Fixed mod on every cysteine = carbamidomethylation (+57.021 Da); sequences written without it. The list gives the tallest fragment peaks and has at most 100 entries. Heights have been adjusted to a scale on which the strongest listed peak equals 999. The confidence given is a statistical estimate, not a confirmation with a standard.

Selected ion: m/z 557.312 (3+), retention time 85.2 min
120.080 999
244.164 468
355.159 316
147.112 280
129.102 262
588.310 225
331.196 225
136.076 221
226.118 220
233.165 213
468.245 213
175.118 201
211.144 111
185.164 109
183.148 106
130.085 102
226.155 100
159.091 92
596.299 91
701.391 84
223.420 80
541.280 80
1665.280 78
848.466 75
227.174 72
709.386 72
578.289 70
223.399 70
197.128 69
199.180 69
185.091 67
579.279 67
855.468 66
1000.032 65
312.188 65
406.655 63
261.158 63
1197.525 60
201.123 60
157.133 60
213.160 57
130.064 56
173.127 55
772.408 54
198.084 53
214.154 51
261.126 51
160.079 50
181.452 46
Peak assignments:
mz,ion
147.112,y1
244.164,y2
331.196,y3
588.310,y5
701.391,y6
848.466,y7
596.299,b5
709.386,b6
129.102,y1-H2O
130.085,y1-NH3
226.155,y2-H2O
578.289,b5-H2O
579.279,b5-NH3
214.154,a2
183.148,internal LP-CO
185.091,internal SP
199.180,internal II-CO
211.144,internal LP
226.118,internal PQ
227.174,internal II
233.165,internal IF-CO
261.158,internal IF
355.159,internal PQE
468.245,internal LPQE
120.080,imm. F
159.091,imm. W
Plausible peptides: {"QLPQEIIFLAWSPK": "high"}
Calculated mass: 1668.9239 Da; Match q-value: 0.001; Residues the ladder does not order: Q1-E5, A10-W11

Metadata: This sample is of Mus musculus origin. The sample: material: male germ cells; fraction: fraction 5. The proteins underwent trypsin digestion. MS instrument: Q Exactive HF | fragmentation: HCD.